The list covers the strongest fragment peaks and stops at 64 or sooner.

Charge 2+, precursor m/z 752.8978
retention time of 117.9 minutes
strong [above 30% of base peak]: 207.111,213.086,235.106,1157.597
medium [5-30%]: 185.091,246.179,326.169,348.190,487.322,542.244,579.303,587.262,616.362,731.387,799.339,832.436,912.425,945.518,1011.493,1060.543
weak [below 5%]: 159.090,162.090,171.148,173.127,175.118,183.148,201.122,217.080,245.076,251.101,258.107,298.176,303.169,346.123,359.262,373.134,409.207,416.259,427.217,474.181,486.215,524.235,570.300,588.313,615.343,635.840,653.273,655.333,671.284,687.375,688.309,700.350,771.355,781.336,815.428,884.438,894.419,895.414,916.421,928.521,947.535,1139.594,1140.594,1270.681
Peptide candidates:
* SFLPDLTDEQIVK - 0.99
Elemental formula: C68H109N15O23; Calculated mass: 1503.7821 Da; Mass error: -0.7 ppm; Cleavages seen: 10 of 12; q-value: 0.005; Neutral mass: 1503.781 Da; Peptide ends: one end was not made by the enzyme
Peaks accounted for: y(2) 246.179 | y(3) 359.262 | y(4) 487.322 | y(5) 616.362 | y(6) 731.387 | y(7) 832.436 | y(8) 945.518 | y(9) 1060.543 | y(10) 1157.597 | y(10)^2 579.303 | y(11) 1270.681 | y(11)^2 635.840 | b(2) 235.106 | b(3) 348.190 | y(10)-H2O 1139.594 | y(10)-H2O^2 570.300 | a(2) 207.111 | internal-PD-CO 185.091 | internal-PD 213.086 | internal-TD 217.080 | internal-DE 245.076 | internal-EQ 258.107 | internal-LPD 326.169 | internal-TDE 346.123 | internal-DEQ 373.134 | internal-PDLT 427.217 | internal-TDEQ 474.181 | internal-DEQI 486.215 | internal-PDLTD 542.244 | internal-PDLTDE 671.284 | y(10)-H2O M+1 1140.594

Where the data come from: Proteins were proteolysed with trypsin. Acquisition was done on Q Exactive.